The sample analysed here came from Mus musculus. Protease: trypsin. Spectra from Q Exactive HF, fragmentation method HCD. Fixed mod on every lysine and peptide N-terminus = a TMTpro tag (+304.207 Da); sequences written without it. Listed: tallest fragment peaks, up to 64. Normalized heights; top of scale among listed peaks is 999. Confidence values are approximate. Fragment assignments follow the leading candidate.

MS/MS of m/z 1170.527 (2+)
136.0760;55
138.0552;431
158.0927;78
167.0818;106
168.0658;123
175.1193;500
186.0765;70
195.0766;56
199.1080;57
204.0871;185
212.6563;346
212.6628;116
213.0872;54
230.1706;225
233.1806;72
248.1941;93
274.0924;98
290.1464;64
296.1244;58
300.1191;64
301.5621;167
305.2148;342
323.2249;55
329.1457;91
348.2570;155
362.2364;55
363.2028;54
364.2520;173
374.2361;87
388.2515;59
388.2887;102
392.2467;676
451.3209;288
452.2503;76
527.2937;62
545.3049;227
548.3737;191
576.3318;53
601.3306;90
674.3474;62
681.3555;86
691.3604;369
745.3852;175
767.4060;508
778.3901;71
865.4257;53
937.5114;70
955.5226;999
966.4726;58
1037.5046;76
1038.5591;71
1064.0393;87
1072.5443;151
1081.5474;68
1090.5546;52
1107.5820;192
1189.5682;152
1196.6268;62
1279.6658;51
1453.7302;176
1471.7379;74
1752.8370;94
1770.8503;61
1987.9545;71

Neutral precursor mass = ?
2339.039 Da. Working: subtract the proton mass 1.00728 from the m/z, then multiply by 2.

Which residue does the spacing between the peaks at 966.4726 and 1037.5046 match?
Observed 71.0320, residue mass 71.0371, matched to alanine (A).

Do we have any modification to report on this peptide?
Yes, it bears phosphorylation on S9 and phosphorylation on T10.

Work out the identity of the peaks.
y1 +R (175.12), y4 +QIE (545.30), y5 +E (674.35), y6 +A (745.39), y8 +PI (955.52), b1 +S (392.25), b3 +PS (576.33), b4 +D (691.36), b5 +S (778.39), b6 +S (865.43), b7 +T (966.47), b8 +A (1037.50), y1-17 (158.09), y4-18 (527.29), y8-18 (937.51), y9-98 (1038.56), a1 (364.25), internal PSD (300.12), internal AEQ (329.15), tag ion (305.21)

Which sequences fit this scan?
SPSDSSTAS[Phospho]T[Phospho]PIAEQIER - strong, 90%; or SPSDSST[Phospho]AST[Phospho]PIAEQIER - very weak, 5%

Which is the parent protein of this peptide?
Drebrin (Dbn1, Q9QXS6), residues 385 to 402.

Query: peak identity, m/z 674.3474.
The ion y5 gives the peak at m/z 674.3474; it corresponds to the last 5 residues (EQIER), charge 1+.

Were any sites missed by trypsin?
No.